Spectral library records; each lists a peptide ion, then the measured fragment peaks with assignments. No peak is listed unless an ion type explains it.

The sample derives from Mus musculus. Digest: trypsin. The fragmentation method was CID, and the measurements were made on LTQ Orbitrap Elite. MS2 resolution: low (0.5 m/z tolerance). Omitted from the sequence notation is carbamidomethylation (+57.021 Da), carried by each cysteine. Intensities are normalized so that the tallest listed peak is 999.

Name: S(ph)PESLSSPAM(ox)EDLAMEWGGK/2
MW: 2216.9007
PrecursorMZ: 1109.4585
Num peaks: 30
447.35 75 y4
463.20 35 b4-H2O
496.31 35 b5-H3PO4
576.33 95 y5
663.24 35 b6-H2O
707.31 136 y6
708.31 43 y6 iso1
750.35 36 b7-H2O
769.41 62 y14^2
778.35 99 y7
869.39 35 y16^2
891.56 102 y8
892.47 65 y8 iso1
912.95 98 y17^2
1006.51 40 y9
1060.72 999 prec-H3PO4^2
1135.57 37 y10
1282.44 66 y11
1433.58 38 y13-NH3
1450.61 410 y13
1451.55 263 y13 iso1
1537.58 247 y14
1538.59 104 y14 iso1
1544.60 37 b15-H3PO4
1624.66 170 y15
1625.61 102 y15 iso1
1737.73 44 y16
1738.71 38 y16 iso1
1824.85 40 y17
1825.87 38 y17 iso1
ID confidence: secure, 99%